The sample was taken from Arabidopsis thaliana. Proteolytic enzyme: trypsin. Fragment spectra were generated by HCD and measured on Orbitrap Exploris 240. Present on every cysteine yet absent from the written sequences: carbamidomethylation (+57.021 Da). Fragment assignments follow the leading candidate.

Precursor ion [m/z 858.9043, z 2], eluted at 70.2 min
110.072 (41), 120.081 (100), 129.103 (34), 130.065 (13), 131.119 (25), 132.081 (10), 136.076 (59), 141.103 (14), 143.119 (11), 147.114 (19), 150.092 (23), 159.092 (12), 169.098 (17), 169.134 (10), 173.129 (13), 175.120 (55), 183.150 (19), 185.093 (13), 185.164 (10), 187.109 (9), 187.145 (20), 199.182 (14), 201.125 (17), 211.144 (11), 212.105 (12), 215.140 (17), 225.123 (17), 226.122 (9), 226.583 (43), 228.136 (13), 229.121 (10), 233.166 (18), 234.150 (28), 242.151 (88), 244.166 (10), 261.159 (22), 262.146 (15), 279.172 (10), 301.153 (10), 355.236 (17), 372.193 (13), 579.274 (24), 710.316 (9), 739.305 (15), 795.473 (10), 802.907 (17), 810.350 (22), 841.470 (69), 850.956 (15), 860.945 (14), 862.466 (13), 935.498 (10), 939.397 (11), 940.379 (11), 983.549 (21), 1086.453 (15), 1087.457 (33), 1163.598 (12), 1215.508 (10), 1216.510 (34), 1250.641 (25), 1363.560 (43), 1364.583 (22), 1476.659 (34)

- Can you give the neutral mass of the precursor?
  It is 1715.794 Da, since (m/z − 1.00728) × 2 gives that value.

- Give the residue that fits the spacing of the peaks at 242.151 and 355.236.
  The difference is 113.085, which corresponds to leucine or isoleucine (L/I), residue mass 113.084.

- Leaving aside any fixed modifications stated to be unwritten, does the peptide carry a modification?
  No modification to report.

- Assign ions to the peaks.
  120.081: F immonium, 242.151: b2, 175.120: y1, 579.274: y4, 810.350: y6, 355.236: b3, 225.123: b2-NH3, 1086.453: y8, 739.305: y5, 939.397: y7, 1215.508: y9

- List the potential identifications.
  LQLFEFEACPFCR
Est. probability: 99%